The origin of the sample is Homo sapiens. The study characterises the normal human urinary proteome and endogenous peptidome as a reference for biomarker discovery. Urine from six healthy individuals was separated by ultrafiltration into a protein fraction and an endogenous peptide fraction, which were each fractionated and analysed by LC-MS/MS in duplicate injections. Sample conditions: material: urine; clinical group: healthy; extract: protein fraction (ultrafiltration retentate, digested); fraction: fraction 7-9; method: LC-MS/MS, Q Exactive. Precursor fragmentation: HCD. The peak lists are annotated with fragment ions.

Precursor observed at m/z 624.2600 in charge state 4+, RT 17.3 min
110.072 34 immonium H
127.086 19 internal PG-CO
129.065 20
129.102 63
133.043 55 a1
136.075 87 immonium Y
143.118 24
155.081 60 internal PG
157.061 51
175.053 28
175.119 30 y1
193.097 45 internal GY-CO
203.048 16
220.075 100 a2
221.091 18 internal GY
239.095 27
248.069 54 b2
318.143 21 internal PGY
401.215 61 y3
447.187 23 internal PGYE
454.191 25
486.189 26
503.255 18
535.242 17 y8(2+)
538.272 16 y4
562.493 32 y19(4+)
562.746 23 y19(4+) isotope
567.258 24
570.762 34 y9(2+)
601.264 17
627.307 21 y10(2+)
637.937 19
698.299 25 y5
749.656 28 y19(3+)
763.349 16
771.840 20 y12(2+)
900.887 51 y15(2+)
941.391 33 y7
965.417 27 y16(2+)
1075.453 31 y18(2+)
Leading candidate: C(cam)SPGYEGSNC(cam)ELAKNEC(cam)HPER
Assignment confidence: confident, 99%
Modifications: carbamidomethylation on C1, carbamidomethylation on C10 and carbamidomethylation on C17; Elemental formula: C99H152N32O38S3; Calculated mass: 2493.0107 Da; Intensity explained: 72%; Bond coverage: 13 of 20; Source protein: Vitamin K-dependent protein Z (PROZ, P22891); Species: Homo sapiens